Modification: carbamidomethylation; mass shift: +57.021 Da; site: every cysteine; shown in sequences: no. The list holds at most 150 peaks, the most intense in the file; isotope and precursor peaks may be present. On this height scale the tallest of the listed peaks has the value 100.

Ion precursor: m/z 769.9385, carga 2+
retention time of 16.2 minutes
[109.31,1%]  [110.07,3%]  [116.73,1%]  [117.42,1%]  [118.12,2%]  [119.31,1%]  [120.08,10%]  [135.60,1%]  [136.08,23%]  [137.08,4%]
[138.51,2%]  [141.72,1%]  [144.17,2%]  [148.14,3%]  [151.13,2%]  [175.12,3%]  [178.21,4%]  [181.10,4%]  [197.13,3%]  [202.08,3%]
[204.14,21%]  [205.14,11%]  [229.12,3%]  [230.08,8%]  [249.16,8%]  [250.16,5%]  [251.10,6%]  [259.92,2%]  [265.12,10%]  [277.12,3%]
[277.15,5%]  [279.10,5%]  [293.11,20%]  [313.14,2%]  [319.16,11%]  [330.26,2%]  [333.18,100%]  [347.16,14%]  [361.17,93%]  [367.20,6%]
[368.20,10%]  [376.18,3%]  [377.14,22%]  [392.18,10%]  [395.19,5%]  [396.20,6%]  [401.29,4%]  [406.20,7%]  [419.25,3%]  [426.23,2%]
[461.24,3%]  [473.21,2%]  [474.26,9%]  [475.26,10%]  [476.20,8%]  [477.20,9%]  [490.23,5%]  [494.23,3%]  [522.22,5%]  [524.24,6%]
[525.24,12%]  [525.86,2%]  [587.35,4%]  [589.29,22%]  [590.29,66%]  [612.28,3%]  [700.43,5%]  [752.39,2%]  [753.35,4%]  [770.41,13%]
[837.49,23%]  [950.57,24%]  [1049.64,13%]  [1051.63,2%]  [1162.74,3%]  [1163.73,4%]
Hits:
1. NDFLVLHLADLIR | 0.99
Modified residues: none
Elemental formula: C71H115N19O19
Error: +0.5 ppm
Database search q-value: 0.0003
Measured neutral mass: 1537.862 Da
Residues the ladder does not order: N1-D2, A9-D10
Identified fragments: y1 +R (175.12), y3 +LI (401.29), y5 +AD (587.35), y6 +L (700.43), y7 +H (837.49), y7 2+ (419.25), y8 +L (950.57), y9 +V (1049.64), y10 +L (1162.74), b2 +ND (230.08), b3 +F (377.14), b4 +L (490.23), b5 +V (589.29), b4-NH3 (473.21), a2 (202.08), int. DFL (376.18), imm(H) (110.07), imm(F) (120.08)

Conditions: The digesting enzyme was trypsin. Run on Orbitrap Fusion Lumos.